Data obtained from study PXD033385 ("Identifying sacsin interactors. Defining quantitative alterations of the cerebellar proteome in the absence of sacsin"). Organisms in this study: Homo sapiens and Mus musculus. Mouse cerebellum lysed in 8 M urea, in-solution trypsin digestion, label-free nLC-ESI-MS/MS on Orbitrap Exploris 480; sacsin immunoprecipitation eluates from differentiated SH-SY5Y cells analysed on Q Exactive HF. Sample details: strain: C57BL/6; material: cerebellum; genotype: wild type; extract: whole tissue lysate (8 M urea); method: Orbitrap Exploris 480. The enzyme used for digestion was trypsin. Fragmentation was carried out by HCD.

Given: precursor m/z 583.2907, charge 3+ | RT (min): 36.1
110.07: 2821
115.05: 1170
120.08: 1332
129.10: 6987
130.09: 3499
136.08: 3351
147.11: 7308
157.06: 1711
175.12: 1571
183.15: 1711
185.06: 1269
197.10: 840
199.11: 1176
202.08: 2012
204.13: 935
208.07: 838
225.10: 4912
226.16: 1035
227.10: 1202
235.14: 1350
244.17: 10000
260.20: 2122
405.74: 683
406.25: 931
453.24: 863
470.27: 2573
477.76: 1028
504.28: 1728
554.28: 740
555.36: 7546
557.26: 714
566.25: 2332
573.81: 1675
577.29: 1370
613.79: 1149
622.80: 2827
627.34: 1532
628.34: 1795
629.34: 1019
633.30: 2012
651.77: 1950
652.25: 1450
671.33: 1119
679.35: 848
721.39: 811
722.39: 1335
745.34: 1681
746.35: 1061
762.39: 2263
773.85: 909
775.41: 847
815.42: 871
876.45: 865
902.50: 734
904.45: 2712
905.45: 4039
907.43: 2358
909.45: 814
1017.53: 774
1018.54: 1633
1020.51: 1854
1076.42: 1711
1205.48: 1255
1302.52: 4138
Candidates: {"SHTC(+57.02)FNRLDLPPYK": 0.80, "SHTC(+57.02)FNRLDLPYPK": 0.10}
These differ by one swap of neighbours.
Measured neutral mass: 1746.850 Da
Fragment ions for the leading candidate: [(147.11, "y1"), (129.10, "y1-H2O"), (225.10, "b2"), (130.09, "y1-NH3"), (136.08, "imm Y"), (622.80, "b10^2"), (110.07, "imm H"), (566.25, "b9^2"), (762.39, "y12^2"), (504.28, "y4"), (577.29, "precursor-H2O^3"), (120.08, "imm F"), (613.79, "b10-H2O^2"), (671.33, "b11^2"), (197.10, "a2"), (554.28, "y13^3")]